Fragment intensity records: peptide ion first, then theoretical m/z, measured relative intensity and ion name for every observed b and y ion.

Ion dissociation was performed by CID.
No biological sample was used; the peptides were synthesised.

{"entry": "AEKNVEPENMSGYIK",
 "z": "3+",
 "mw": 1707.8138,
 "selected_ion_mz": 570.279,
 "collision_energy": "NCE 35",
 "peakList": {"165.095": [1, "b3++"], "201.087": [35, "b2+"], "212.134": [7, "y3++"], "222.116": [2, "b4++"], "260.197": [22, "y2+"], "284.160": [8, "y5++"], "329.182": [13, "b3+"], "336.172": [129, "b6++"], "349.681": [16, "y6++"], "384.698": [32, "b7++"], "406.702": [36, "y7++"], "423.260": [15, "y3+"], "443.225": [20, "b4+"], "449.219": [102, "b8++"], "471.223": [61, "y8++"], "480.282": [52, "y4+"], "506.241": [67, "b9++"], "519.750": [999, "y9++"], "542.293": [173, "b5+"], "567.314": [5, "y5+"], "584.271": [25, "y10++"], "615.277": [37, "b11++"], "643.788": [6, "b12++"], "671.336": [425, "b6+"], "690.827": [18, "y12++"], "698.354": [63, "y6+"], "725.319": [31, "b13++"], "754.874": [184, "y13++"], "768.389": [10, "b7+"], "781.861": [39, "b14++"], "812.397": [132, "y7+"], "819.396": [14, "y14++"], "897.431": [28, "b8+"], "941.440": [15, "y8+"], "1011.474": [9, "b9+"], "1038.492": [102, "y9+"], "1167.535": [3, "y10+"]}}

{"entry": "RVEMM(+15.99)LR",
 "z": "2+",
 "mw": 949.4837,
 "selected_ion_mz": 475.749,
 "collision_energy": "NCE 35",
 "peakList": {"175.119": [157, "y1+"], "256.177": [34, "b2+"], "288.203": [44, "y2+"], "332.151": [28, "b5++"], "348.164": [7, "y5++"], "385.219": [311, "b3+"], "397.699": [9, "y6++"], "435.238": [999, "y3+"], "516.260": [70, "b4+"], "566.279": [237, "y4+"], "663.295": [182, "b5+"], "695.321": [87, "y5+"], "776.379": [247, "b6+"], "794.390": [174, "y6+"]}}

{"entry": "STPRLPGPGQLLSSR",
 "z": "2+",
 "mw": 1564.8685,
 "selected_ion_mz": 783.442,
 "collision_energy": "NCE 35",
 "peakList": {"262.151": [14, "y2+"], "286.140": [4, "b3+"], "349.183": [30, "y3+"], "355.203": [12, "b7++"], "380.719": [4, "y7++"], "429.246": [13, "y8++"], "432.240": [4, "b9++"], "442.241": [210, "b4+"], "457.756": [11, "y9++"], "462.267": [33, "y4+"], "496.270": [28, "b10++"], "506.283": [35, "y10++"], "552.812": [34, "b11++"], "555.325": [98, "b5+"], "562.825": [30, "y11++"], "575.351": [36, "y5+"], "609.354": [55, "b12++"], "640.875": [30, "y12++"], "652.378": [89, "b6+"], "689.402": [260, "y13++"], "696.386": [31, "b14++"], "703.410": [21, "y6+"], "709.399": [62, "b7+"], "806.452": [12, "b8+"], "857.484": [78, "y8+"], "863.473": [30, "b9+"], "914.505": [78, "y9+"], "991.532": [56, "b10+"], "1011.558": [999, "y10+"], "1104.616": [58, "b11+"], "1124.642": [269, "y11+"], "1217.700": [54, "b12+"], "1280.743": [8, "y12+"], "1304.732": [36, "b13+"], "1377.796": [4, "y13+"], "1391.764": [49, "b14+"]}}

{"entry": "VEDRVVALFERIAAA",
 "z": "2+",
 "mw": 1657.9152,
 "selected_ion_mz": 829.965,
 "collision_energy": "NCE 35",
 "peakList": {"344.145": [8, "b3+"], "345.213": [4, "y4+"], "385.214": [2, "b7++"], "389.216": [2, "y7++"], "481.277": [3, "y9++"], "500.246": [74, "b4+"], "501.314": [176, "y5+"], "515.290": [4, "b9++"], "579.811": [7, "b10++"], "599.315": [38, "b5+"], "630.357": [30, "y6+"], "658.396": [705, "y12++"], "698.383": [66, "b6+"], "714.404": [57, "b12++"], "715.909": [999, "y13++"], "749.922": [117, "b13++"], "769.420": [55, "b7+"], "777.425": [111, "y7+"], "780.431": [18, "y14++"], "785.441": [291, "b14++"], "882.504": [111, "b8+"], "890.509": [76, "y8+"], "961.547": [149, "y9+"], "1029.573": [62, "b9+"], "1060.615": [123, "y10+"], "1158.615": [133, "b10+"], "1159.683": [221, "y11+"], "1314.716": [2, "b11+"], "1315.784": [2, "y12+"], "1427.801": [2, "b12+"], "1498.838": [2, "b13+"]}}

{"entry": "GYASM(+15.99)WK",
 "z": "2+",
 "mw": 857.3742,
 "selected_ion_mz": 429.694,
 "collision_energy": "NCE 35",
 "peakList": {"147.113": [8, "y1+"], "221.092": [313, "b2+"], "284.133": [4, "y4++"], "292.129": [132, "b3+"], "319.652": [41, "y5++"], "333.192": [58, "y2+"], "379.161": [40, "b4+"], "401.184": [155, "y6++"], "480.228": [63, "y3+"], "526.197": [43, "b5+"], "567.260": [308, "y4+"], "638.297": [999, "y5+"], "712.276": [27, "b6+"]}}

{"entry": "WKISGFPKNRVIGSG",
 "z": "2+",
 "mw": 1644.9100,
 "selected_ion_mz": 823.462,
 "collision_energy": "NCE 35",
 "peakList": {"315.182": [92, "b2+"], "333.177": [6, "y4+"], "428.266": [193, "b3+"], "432.245": [18, "y5+"], "464.272": [32, "y9++"], "515.298": [76, "b4+"], "537.806": [21, "y10++"], "566.317": [22, "y11++"], "572.319": [54, "b5+"], "588.346": [50, "y6+"], "607.843": [68, "b10++"], "609.833": [31, "y12++"], "657.378": [180, "b11++"], "666.375": [381, "y13++"], "702.389": [259, "y7+"], "713.919": [434, "b12++"], "719.388": [402, "b6+"], "730.423": [244, "y14++"], "742.430": [183, "b13++"], "785.946": [493, "b14++"], "816.440": [20, "b7+"], "830.484": [24, "y8+"], "927.537": [999, "y9+"], "944.535": [56, "b8+"], "1058.578": [40, "b9+"], "1074.605": [166, "y10+"], "1131.627": [335, "y11+"], "1214.679": [37, "b10+"], "1218.659": [592, "y12+"], "1313.748": [47, "b11+"], "1331.743": [425, "y13+"], "1426.832": [13, "b12+"], "1459.838": [6, "y14+"]}}